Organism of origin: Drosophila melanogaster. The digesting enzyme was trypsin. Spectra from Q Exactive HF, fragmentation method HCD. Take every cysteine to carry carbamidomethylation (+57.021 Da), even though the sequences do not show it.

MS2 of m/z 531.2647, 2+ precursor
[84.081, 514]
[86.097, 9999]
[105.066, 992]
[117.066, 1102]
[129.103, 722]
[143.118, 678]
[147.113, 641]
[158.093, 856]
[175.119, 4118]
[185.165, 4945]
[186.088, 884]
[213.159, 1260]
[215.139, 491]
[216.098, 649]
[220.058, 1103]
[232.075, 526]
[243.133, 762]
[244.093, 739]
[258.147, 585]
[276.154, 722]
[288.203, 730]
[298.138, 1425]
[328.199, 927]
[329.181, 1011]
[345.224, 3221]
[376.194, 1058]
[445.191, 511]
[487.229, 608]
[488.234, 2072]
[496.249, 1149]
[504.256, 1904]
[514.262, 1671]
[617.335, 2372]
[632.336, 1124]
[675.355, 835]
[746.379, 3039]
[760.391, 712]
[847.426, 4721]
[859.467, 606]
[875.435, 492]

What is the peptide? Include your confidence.
DSIEIQSGGR (very strong)

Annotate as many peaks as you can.
y1 +R 175.119; y4 +SGG 376.194; y5 +Q 504.256; y6 +I 617.335; y7 +E 746.379; y8 +I 859.467; b4 445.191; y1-NH3 158.093; y5-NH3 487.229; b3-H2O 298.138; int IE-CO 215.139; int QS 216.098; int IE 243.133; int IQS 329.181; L/I immonium 86.097

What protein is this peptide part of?
Stretchin-Mlck, isoform R (Strn-Mlck, A1ZA73), residues 1104 to 1113.

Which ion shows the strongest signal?
m/z 86.097 corresponds to L/I immonium, i.e. the immonium ion of leucine or isoleucine.

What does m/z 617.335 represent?
m/z 617.335 is assigned as y6, that is, the last 6 residues (IQSGGR), charge 1+.

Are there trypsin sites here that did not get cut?
Missed cleavages: none.